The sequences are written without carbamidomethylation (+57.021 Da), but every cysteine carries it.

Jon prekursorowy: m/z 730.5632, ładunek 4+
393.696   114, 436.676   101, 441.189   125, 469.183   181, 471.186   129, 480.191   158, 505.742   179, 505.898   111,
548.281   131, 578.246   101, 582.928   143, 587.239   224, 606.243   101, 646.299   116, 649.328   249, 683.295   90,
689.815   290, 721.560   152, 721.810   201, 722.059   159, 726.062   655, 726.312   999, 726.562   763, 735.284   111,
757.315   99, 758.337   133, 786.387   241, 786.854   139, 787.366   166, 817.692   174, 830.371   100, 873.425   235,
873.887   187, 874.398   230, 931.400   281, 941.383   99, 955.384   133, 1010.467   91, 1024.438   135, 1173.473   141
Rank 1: [Gln->pyro-Glu]-QGYHHEHSVDSSGHSGSHHSHTTSQGR
Assignment confidence: high
Competing matches: none close
PTMs: cyclisation to pyroglutamate on the N-terminus | Monoisotopic mass: 2918.2214 Da | Mass error: +0.8 ppm | Source protein: Filaggrin (FLG, P20930) | Taxon: Homo sapiens | Neutral mass: 2918.224 Da
Explained peaks: [(393.696, "y7(2+)"), (436.676, "b7(2+)"), (441.189, "a4"), (469.183, "b4"), (471.186, "b8-H2O(2+)"), (480.191, "b8(2+)"), (505.742, "y9(2+)"), (505.898, "y14(3+)"), (548.281, "y5"), (578.246, "a5"), (582.928, "y17(3+)"), (587.239, "b10(2+)"), (606.243, "b5"), (646.299, "y12(2+)"), (649.328, "y6"), (689.815, "y13(2+)"), (726.062, "parent-H2O(4+)"), (726.312, "parent-NH3(4+)"), (726.562, "parent-NH3(4+) M+1"), (735.284, "b6"), (758.337, "y14(2+)"), (786.387, "y7"), (786.854, "y15(2+)"), (817.692, "y23(3+)"), (830.371, "y16(2+)"), (873.425, "y8"), (873.887, "y17(2+)"), (931.400, "y18(2+)"), (955.384, "b18(2+)"), (1173.473, "b10")]

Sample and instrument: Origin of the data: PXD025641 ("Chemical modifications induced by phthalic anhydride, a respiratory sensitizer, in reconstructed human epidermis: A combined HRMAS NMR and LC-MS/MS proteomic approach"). Sample origin: Homo sapiens. Sample details: material: reconstructed human epidermis. Protease: trypsin. Spectrometer: Q Exactive HF.